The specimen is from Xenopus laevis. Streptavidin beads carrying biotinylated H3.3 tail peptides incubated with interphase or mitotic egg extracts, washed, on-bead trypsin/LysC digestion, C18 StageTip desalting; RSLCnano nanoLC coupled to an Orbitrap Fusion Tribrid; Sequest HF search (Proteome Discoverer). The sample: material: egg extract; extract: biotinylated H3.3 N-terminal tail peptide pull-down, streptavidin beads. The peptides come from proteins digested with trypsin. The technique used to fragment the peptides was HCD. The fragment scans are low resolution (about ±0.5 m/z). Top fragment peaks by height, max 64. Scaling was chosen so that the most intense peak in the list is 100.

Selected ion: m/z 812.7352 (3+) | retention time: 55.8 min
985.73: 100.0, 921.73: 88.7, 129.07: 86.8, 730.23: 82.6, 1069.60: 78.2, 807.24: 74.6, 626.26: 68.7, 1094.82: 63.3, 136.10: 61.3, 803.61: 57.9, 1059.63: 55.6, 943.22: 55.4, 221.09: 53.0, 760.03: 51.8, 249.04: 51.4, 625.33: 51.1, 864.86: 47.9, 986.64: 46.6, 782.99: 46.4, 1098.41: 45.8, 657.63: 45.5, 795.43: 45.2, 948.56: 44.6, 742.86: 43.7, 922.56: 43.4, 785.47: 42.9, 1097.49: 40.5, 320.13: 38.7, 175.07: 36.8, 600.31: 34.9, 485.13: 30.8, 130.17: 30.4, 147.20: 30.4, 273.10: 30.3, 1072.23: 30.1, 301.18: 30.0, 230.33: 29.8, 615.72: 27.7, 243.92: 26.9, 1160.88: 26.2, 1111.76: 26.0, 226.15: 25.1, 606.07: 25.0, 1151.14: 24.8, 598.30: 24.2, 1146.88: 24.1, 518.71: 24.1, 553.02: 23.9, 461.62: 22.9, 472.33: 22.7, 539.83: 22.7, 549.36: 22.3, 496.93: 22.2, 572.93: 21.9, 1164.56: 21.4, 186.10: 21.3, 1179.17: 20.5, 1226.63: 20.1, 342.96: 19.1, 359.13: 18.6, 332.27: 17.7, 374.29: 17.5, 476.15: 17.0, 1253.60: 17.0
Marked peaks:
175.07	y1 +R
359.13	y3 +AL
472.33	y4 +L
600.31	y5 +Q
1097.49	y9
549.36	y9^2
1226.63	y10 +E
742.86	y12^2 +EE
864.86	y14^2 +ED
921.73	y15^2 +I
985.73	y16^2 +K
657.63	y16^3
1094.82	y18^2 +AF
730.23	y18^3
249.04	b2 +TF
320.13	b3 +A
606.07	b10^2
221.09	a2
Candidate: TFAFKIEDEEEKCEHQLALR, probability 99%
Monoisotopic mass: 2435.1791 Da
Precursor mass error: +1.9 ppm
Bonds covered: 12 of 19
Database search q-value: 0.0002
Source protein: Nucleoplasmin (XELAEV_18020197mg, A0A974D7D2)
Location: 29-48
Species: Xenopus laevis